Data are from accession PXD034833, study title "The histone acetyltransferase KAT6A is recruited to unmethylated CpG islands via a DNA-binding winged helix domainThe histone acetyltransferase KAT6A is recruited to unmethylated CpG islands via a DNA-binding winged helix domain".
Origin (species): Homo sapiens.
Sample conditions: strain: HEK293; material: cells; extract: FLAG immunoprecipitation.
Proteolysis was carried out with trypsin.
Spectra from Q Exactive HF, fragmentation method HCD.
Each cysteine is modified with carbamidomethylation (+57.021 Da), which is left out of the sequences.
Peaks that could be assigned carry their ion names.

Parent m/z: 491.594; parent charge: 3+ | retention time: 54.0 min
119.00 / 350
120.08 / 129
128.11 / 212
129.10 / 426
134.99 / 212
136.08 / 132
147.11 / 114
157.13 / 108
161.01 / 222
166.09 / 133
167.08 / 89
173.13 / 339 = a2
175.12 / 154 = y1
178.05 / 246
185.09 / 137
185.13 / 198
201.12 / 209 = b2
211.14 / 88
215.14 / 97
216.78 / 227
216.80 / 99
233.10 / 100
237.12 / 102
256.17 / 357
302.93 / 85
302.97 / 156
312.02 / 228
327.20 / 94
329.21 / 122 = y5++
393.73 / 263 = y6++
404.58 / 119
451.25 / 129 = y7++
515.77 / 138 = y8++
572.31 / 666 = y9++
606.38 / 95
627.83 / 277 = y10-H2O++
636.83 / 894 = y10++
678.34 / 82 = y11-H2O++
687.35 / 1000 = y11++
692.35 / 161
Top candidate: VTELEDEVRNLR
Reliability: 0.99
Competing matches: -
Molecular formula: C61H105N19O23
Explained intensity: 48%
Bond coverage: 8 of 11
Protein's organism: Homo sapiens